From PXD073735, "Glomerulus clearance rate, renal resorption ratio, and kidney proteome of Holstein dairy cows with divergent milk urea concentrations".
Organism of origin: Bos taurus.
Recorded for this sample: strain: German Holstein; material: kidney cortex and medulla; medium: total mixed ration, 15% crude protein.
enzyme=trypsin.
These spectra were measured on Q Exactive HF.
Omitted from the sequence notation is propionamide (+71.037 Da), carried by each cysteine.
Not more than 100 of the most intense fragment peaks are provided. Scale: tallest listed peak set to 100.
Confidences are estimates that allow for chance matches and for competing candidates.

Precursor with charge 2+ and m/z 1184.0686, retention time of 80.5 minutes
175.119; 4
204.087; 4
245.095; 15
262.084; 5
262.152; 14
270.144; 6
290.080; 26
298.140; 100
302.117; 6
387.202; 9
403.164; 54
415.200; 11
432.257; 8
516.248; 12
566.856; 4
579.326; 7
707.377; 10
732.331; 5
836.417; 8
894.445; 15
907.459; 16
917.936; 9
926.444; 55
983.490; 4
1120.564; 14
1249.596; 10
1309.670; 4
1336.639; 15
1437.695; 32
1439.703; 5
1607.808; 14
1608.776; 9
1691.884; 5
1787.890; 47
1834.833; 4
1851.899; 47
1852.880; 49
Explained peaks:
175.12  y(1)+
245.10  int. PM[Oxidation]
262.08  a(2)+
262.15  y(2)+
290.08  b(2)+
302.12  int. PM[Oxidation]G
403.16  b(3)+
415.20  int. IPM[Oxidation]G
432.26  y(4)+
516.25  b(4)+
579.33  y(5)+
707.38  y(6)+
836.42  y(7)+
894.45  y(17)-CH4SO++
907.46  y(8)+
917.94  y(17)-NH3++
926.44  y(17)++
1120.56  y(10)+
1249.60  y(11)+
1336.64  y(12)+
1437.70  y(13)+
1607.81  y(15)+
1787.89  y(17)-CH4SO+
1834.83  y(17)-NH3+
1851.90  y(17)+
Likeliest peptide: DCLIPM[Oxidation]GITSENVAEQFGISR
Probability: 99%
Chemical formula: C100H163N27O35S2
Matched intensity: 69%
Bond coverage: 15 of 20
From protein: Acetyl-CoA acyltransferase 1 (ACAA1, Q3ZC41)
Species: Bos taurus
Stretches of unproven order: D1-C2, P5-M6, G7-I8, N12-V13, G18-I19